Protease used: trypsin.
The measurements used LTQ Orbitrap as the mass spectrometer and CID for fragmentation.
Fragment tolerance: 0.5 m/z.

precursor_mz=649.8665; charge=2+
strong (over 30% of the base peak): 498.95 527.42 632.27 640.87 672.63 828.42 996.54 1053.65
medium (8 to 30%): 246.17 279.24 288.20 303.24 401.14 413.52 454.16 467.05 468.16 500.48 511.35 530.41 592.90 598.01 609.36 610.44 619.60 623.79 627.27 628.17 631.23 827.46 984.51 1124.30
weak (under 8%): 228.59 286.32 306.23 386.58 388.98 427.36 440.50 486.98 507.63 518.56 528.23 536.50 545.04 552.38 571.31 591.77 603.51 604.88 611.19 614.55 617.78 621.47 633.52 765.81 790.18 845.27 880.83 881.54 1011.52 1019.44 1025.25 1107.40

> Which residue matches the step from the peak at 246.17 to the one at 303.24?
The gap amounts to 57.07; the matching residue is glycine (G) at residue mass 57.02.

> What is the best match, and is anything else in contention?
{"NMGPAGVTAVIIR": "99%"}

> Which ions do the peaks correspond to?
m/z 246.17: b2
m/z 288.20: y2
m/z 303.24: b3
m/z 401.14: y3
m/z 454.16: b5-NH3
m/z 498.95: y10++
m/z 500.48: y4
m/z 511.35: b6-NH3
m/z 527.42: y11++
m/z 571.31: y5
m/z 592.90: y12++
m/z 609.36: b7-H2O
m/z 627.27: b7
m/z 640.87: precursor-H2O++
m/z 672.63: y6
m/z 828.42: y8
m/z 996.54: y10
m/z 1011.52: b11
m/z 1053.65: y11

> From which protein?
Phosphoserine aminotransferase (serC, A0A5D0WNC9, Acetobacterium wieringae), residues 199 to 211.

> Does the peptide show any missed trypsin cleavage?
None present.